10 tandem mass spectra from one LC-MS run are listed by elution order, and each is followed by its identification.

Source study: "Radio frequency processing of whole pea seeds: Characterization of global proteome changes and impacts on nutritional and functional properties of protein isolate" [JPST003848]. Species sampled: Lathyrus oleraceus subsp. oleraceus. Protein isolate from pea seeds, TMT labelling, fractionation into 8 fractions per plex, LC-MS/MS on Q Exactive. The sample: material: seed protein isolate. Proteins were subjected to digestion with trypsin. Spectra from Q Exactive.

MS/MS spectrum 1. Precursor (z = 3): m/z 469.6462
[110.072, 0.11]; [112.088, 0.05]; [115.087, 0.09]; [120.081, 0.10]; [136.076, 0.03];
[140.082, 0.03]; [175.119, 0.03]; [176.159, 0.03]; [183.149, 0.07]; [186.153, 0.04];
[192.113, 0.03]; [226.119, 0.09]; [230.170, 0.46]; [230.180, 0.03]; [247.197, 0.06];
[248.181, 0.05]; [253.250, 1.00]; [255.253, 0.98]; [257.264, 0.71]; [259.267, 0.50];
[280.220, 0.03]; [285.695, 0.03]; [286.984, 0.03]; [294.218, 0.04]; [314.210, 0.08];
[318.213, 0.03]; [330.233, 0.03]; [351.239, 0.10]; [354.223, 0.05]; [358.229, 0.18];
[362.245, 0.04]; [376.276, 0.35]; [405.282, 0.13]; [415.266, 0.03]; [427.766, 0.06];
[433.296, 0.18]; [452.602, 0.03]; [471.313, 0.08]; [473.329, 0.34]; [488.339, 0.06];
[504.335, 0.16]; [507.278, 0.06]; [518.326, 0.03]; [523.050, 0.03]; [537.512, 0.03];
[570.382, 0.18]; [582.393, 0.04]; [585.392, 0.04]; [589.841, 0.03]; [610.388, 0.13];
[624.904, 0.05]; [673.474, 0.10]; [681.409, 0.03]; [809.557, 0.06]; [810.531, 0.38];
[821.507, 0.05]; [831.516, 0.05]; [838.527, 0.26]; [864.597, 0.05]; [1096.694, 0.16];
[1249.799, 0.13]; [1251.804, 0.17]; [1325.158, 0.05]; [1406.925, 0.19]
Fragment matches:
376.276,y1 +K[TMT6plex]
473.329,y2 +P
570.382,y3 +P
285.695,y3^2
358.229,b1 +[TMT6plex]-Q
471.313,b2 +L
314.210,b3^2 +R
610.388,b3-17
354.223,b4-17^2
330.233,a1
1406.925,p
112.088,immonium R-17
230.170,whole tag
Candidate: [TMT6plex]-QLRPIPPK[TMT6plex]
Reliability: firm
Share of listed intensity explained: 24%

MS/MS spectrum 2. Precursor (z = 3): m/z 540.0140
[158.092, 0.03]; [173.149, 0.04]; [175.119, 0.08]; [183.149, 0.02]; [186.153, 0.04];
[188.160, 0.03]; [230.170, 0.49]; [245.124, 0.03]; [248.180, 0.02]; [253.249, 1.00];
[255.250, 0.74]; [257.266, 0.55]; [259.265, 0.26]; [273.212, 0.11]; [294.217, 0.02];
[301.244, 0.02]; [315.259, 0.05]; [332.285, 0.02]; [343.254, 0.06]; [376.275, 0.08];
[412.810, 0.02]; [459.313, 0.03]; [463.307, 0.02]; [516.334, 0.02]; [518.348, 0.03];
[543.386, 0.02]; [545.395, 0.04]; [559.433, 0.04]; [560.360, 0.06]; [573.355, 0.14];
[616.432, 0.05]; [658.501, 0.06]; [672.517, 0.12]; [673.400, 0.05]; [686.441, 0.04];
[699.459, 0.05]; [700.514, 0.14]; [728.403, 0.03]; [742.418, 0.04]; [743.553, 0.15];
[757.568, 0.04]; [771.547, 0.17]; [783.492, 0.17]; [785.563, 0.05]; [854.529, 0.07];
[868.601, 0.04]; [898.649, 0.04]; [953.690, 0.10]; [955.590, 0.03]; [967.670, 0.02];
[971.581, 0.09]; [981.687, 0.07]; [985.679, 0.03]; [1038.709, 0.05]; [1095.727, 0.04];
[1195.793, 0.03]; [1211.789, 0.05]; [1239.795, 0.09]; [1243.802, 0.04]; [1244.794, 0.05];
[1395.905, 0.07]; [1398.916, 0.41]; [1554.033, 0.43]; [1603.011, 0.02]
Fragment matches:
376.275,y1 +K[TMT6plex]
343.254,b1 +[TMT6plex]-L
700.514,b2 +K[TMT6plex]
771.547,b3 +A
868.601,b4 +P
981.687,b5 +L
1038.709,b6 +G
1095.727,b7 +G
459.313,y2-64
516.334,y3-64
573.355,y4-64
686.441,y5-64
783.492,y6-64
854.529,y7-64
1211.789,y8-64
315.259,a1
672.517,a2
743.553,a3
953.690,a5
230.170,whole tag
Candidate: [TMT6plex]-LK[TMT6plex]APLGGM[Oxidation]K[TMT6plex]
Reliability: good
Share of listed intensity explained: 29%
Apparently also in the isolation window: [TMT6plex]-K[TMT6plex]VVISAPSK[TMT6plex] (3+, m/z 539.36): y2 463.307, y3 560.360, b3 785.563, b4 898.649, b5 985.679

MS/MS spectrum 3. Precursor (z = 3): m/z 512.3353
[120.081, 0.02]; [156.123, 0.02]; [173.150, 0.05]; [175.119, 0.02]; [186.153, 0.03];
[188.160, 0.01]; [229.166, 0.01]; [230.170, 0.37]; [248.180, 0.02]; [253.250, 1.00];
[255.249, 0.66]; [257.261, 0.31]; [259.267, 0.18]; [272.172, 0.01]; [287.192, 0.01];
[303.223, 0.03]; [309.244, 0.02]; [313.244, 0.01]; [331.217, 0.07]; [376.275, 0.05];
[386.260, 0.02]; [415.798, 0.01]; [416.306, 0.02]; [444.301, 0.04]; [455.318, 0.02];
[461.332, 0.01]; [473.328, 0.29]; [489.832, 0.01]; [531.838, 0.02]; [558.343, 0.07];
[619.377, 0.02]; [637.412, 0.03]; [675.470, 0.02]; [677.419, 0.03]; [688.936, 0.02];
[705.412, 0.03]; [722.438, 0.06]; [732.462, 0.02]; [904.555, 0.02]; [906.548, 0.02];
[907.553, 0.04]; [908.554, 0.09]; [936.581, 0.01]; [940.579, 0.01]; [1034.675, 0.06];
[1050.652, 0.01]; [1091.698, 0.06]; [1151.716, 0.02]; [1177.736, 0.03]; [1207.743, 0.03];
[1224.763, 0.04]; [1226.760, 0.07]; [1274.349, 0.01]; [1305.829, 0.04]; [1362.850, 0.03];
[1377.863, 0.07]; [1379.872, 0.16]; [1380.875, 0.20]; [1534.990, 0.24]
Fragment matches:
376.275,y1 +K[TMT6plex]
473.328,y2 +P
415.798,y3^2 +K[TMT6plex]
1091.698,y5 +NF
331.217,b1 +[TMT6plex]-T
444.301,b2 +I
558.343,b3 +N
705.412,b4 +F
531.838,b5^2 +K[TMT6plex]
455.318,y2-18
303.223,a1
416.306,a2
677.419,a4
1534.990,p
120.081,immonium F
230.170,whole tag
Candidate: [TMT6plex]-TINFK[TMT6plex]PK[TMT6plex]
Reliability: good
Share of listed intensity explained: 28%

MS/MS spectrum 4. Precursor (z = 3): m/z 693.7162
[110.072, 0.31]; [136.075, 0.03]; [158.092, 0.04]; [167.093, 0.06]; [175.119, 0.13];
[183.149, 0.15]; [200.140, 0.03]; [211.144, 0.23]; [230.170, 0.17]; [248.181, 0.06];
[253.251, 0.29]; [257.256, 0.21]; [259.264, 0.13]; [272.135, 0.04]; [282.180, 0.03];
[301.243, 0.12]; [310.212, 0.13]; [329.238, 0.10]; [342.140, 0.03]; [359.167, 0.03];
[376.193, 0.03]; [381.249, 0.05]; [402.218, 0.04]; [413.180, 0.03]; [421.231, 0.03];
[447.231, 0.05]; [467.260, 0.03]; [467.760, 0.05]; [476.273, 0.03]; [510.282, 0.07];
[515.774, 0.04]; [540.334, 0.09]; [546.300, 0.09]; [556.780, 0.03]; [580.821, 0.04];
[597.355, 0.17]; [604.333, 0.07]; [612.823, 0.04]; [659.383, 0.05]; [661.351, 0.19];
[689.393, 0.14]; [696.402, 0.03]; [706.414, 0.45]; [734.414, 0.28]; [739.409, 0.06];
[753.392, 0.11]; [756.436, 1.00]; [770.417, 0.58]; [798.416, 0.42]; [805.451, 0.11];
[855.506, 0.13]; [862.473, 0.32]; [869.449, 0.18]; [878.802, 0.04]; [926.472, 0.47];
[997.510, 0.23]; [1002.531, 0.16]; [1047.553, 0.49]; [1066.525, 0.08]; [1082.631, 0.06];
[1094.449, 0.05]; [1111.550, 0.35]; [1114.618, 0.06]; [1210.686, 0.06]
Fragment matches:
175.119,y1 +R
376.193,y3 +SN
447.231,y4 +A
546.300,y5 +V
659.383,y6 +L
756.436,y7 +P
855.506,y8 +V
1082.631,y10 +NL
1210.686,y12 +GA
329.238,b1 +[TMT6plex]-V
476.273,b2 +M[Oxidation]
604.333,b3 +Q
661.351,b4 +G
798.416,b5 +H
869.449,b6 +A
926.472,b7 +G
997.510,b8 +A
1111.550,b9 +N
612.823,b10^2 +L
158.092,y1-17
272.135,y2-17
359.167,y3-17
739.409,y7-17
540.334,b3-64
597.355,b4-64
734.414,b5-64
805.451,b6-64
862.473,b7-64
1047.553,b9-64
301.243,a1
770.417,a5
183.149,internal PL-28
211.144,internal PL
310.212,internal LVP
381.249,internal PLVA
110.072,immonium H
230.170,whole tag
Candidate: [TMT6plex]-VM[Oxidation]QGHAGANLVPLVASNR
Reliability: firm
Share of listed intensity explained: 75%

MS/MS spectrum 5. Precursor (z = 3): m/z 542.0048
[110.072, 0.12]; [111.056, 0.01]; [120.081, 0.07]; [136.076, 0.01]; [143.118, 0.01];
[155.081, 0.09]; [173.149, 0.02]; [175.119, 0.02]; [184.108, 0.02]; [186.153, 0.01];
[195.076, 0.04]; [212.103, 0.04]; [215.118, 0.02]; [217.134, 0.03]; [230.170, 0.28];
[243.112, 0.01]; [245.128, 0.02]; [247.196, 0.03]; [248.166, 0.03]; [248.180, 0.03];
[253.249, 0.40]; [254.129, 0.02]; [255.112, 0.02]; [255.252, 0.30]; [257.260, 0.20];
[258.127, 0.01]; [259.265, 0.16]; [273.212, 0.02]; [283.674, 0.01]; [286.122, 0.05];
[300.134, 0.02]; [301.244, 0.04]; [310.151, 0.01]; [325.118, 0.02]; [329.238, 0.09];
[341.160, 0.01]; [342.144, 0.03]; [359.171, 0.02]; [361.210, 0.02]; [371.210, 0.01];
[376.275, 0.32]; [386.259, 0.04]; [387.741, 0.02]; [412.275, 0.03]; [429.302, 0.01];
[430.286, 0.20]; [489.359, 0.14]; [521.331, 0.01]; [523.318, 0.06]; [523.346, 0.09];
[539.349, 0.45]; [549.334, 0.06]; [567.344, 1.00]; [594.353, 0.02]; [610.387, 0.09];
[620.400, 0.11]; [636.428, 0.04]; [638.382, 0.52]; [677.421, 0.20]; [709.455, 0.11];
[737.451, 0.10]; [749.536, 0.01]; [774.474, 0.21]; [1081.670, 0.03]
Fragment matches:
376.275,y1 +K[TMT6plex]
489.359,y2 +L
620.400,y3 +M
677.421,y4 +G
774.474,y5 +P
387.741,y5^2
329.238,b1 +[TMT6plex]-V
430.286,b2 +T
567.344,b3 +H
638.382,b4 +A
737.451,b5 +V
412.275,b2-18
549.334,b3-18
301.244,a1
539.349,a3
610.387,a4
709.455,a5
155.081,internal PG
286.122,internal PGM
310.151,internal THA
110.072,immonium H
230.170,whole tag
Candidate: [TMT6plex]-VTHAVLPGMLK[TMT6plex]
Reliability: firm
Share of listed intensity explained: 68%

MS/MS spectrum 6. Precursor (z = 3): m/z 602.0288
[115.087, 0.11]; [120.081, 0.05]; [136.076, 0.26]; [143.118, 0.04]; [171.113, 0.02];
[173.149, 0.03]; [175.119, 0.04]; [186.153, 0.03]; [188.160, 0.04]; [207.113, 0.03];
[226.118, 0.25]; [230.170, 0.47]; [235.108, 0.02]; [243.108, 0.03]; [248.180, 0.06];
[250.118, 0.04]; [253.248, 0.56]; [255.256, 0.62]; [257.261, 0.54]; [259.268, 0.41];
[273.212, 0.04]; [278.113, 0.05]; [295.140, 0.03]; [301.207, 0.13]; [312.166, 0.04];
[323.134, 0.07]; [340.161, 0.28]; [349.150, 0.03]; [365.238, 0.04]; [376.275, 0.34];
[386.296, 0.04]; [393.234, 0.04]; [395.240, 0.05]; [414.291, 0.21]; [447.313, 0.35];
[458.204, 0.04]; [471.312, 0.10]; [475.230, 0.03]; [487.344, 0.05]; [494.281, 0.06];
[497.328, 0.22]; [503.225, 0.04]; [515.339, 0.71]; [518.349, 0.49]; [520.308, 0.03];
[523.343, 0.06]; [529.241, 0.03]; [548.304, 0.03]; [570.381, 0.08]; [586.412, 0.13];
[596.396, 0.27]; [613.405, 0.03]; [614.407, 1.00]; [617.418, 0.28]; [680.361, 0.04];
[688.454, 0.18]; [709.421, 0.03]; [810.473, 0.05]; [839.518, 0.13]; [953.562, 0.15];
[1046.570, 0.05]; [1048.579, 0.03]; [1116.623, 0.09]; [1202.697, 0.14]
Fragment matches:
376.275,y1 +K[TMT6plex]
447.313,y2 +A
518.349,y3 +A
617.418,y4 +V
688.454,y5 +A
301.207,b1 +[TMT6plex]-A
414.291,b2 +L
515.339,b3 +T
614.407,b4 +V
839.518,b6 +PQ
953.562,b7 +N
1116.623,b8 +Y
497.328,b3-18
596.396,b4-18
273.212,a1
386.296,a2
487.344,a3
586.412,a4
143.118,internal AV-28
171.113,internal AV
207.113,internal YA-28
226.118,internal PQ
235.108,internal YA
243.108,internal QN
250.118,internal NY-28
278.113,internal NY
340.161,internal PQN
349.150,internal NYA
503.225,internal PQNY
136.076,immonium Y
230.170,whole tag
Candidate: [TMT6plex]-ALTVPQNYAVAAK[TMT6plex]
Reliability: firm
Share of listed intensity explained: 64%

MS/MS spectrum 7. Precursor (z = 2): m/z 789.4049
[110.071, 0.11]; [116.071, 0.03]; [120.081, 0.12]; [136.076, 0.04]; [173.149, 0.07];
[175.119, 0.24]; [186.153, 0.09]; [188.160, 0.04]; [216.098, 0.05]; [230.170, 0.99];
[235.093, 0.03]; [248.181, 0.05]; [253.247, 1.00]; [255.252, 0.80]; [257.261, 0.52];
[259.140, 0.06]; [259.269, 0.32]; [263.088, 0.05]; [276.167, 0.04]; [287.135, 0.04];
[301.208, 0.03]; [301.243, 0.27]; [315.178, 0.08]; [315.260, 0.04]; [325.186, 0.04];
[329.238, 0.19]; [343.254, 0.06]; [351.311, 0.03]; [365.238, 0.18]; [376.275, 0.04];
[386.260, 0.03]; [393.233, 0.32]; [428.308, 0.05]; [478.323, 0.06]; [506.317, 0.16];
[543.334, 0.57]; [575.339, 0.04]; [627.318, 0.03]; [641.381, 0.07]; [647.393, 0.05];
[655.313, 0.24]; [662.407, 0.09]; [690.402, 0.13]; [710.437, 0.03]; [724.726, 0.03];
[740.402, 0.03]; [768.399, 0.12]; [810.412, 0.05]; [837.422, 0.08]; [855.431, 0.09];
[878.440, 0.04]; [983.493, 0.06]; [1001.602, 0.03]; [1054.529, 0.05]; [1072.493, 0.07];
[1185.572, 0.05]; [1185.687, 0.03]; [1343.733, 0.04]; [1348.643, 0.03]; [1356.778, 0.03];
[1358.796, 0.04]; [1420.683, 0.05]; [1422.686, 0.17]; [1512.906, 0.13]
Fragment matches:
175.119,y1 +R
276.167,y2 +T
810.412,y7
1072.493,y9 +C[+45.9877]I
1185.572,y10 +I
393.233,b1 +[+229.1629]-Y
506.317,b2 +I
655.313,b3 +C[+45.9877]
768.399,b4 +I
855.431,b5 +S
983.493,b6 +Q
1054.529,b7 +A
259.140,y2-17
837.422,b5-18
365.238,a1
478.323,a2
627.318,a3
740.402,a4
287.135,internal SQA
120.081,immonium F
136.076,immonium Y
230.170,whole tag
Candidate: [+229.1629]-YIC[+45.9877]ISQAFTTR
Reliability: good

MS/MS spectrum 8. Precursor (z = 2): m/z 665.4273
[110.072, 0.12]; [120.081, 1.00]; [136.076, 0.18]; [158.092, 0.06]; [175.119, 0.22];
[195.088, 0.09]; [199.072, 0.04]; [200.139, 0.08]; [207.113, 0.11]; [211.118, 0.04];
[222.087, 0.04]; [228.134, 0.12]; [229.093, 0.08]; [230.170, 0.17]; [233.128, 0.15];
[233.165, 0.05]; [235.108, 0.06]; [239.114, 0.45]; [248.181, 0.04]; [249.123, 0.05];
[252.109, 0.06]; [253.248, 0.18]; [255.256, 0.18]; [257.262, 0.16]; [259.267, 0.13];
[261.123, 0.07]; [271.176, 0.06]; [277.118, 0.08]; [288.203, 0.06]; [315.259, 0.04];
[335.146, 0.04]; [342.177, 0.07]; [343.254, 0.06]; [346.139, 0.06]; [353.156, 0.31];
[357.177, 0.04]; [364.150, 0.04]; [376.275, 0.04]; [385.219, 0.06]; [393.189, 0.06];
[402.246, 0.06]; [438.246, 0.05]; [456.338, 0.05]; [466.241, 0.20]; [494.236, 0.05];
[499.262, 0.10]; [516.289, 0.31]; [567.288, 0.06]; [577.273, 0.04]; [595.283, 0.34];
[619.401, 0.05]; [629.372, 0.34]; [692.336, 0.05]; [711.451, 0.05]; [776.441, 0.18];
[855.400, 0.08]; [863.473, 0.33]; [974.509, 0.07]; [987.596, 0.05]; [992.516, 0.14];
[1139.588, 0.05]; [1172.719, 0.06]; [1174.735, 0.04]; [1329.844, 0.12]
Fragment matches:
175.119,y1 +R
288.203,y2 +L
711.451,y7
987.596,y9 +LY
343.254,b1 +[TMT6plex]-I
456.338,b2 +L
619.401,b3 +Y
158.092,y1-17
271.176,y2-17
315.259,a1
1329.844,p
136.076,immonium Y
230.170,whole tag
Candidate: [TMT6plex]-ILYPGVGILR
Reliability: good
Share of listed intensity explained: 15%

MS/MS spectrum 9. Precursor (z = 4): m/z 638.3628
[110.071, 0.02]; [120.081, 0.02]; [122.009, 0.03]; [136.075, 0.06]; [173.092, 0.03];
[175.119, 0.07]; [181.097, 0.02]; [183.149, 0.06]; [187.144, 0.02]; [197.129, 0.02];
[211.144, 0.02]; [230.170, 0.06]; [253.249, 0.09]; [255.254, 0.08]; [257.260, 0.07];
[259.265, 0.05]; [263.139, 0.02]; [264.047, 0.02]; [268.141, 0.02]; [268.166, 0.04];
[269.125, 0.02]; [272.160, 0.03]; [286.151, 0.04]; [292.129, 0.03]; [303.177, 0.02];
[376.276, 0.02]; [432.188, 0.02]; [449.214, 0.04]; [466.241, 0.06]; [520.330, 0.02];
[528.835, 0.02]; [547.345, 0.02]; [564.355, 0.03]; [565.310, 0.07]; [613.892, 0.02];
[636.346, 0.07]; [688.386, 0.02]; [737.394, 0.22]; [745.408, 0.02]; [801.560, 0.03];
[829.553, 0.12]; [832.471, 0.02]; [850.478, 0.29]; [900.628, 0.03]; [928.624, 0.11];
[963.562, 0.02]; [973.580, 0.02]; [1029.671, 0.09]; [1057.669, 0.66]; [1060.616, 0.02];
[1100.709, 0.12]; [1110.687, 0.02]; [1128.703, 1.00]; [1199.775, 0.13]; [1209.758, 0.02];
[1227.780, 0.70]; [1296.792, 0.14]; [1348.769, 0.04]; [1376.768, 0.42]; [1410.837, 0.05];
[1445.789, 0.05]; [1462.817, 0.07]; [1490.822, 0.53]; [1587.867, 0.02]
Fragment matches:
175.119,y1 +R
303.177,y2 +Q
466.241,y3 +Y
565.310,y4 +V
636.346,y5 +A
737.394,y6 +T
850.478,y7 +I
963.562,y8 +I
1060.616,y9 +P
829.553,b3 +[+229.1629]-LK[+229.1629]E
928.624,b4 +V
1057.669,b5 +E
1128.703,b6 +A
1227.780,b7 +V
1376.768,b8 +C[+45.9877]
1490.822,b9 +N
1587.867,b10 +P
286.151,y2-17
449.214,y3-17
832.471,y7-18
520.330,b5-18^2
1110.687,b6-18
1209.758,b7-18
801.560,a3
900.628,a4
1029.671,a5
1100.709,a6
1199.775,a7
1348.769,a8
1462.817,a9
173.092,internal TA
183.149,internal PI-28
211.144,internal PI
263.139,internal VY
264.047,internal C[+45.9877]N
272.160,internal TAV
292.129,internal YQ
136.075,immonium Y
230.170,whole tag
Candidate: [+229.1629]-LK[+229.1629]EVEAVC[+45.9877]NPIITAVYQR
Reliability: good

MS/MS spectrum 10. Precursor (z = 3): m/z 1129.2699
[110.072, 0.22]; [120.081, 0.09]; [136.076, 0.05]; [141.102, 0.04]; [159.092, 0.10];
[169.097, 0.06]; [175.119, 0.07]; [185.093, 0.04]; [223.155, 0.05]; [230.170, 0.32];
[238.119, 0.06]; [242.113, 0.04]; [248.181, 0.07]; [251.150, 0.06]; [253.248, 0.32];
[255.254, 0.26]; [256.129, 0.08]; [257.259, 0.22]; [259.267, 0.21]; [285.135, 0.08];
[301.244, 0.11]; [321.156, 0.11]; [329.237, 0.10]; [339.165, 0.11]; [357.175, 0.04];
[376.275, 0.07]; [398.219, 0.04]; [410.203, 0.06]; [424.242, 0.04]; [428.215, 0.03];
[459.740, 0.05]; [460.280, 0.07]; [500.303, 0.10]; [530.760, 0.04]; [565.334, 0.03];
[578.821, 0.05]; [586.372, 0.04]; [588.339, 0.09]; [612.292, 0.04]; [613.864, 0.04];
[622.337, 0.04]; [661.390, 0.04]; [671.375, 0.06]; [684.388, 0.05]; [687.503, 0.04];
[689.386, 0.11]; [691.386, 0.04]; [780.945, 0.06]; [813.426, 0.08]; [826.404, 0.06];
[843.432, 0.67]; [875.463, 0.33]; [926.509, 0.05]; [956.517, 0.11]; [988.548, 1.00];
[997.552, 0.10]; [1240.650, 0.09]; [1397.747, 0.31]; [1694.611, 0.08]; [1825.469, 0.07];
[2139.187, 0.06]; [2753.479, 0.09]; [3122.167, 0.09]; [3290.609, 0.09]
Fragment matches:
175.119,y1 +R
843.432,y8
956.517,y9 +L
1240.650,y11 +FH
329.237,b1 +[TMT6plex]-V
460.280,b2 +M
588.339,b3 +Q
689.386,b4 +T
875.463,b5 +W
988.548,b6 +L
826.404,y8-17
671.375,b4-18
1397.747,b11-18
301.244,a1
661.390,a4
141.102,internal PA-28
169.097,internal PA
185.093,internal PS
223.155,internal HL-28
238.119,internal PAS-18
251.150,internal HL
256.129,internal PAS
285.135,internal FH
357.175,internal PAST
398.219,internal IFH
428.215,internal PASTA
110.072,immonium H
120.081,immonium F
159.092,immonium W
230.170,whole tag
Candidate: [TMT6plex]-VMQTWLPASTALLEMMIFHLPSPSTAQR
Reliability: good
Share of listed intensity explained: 61%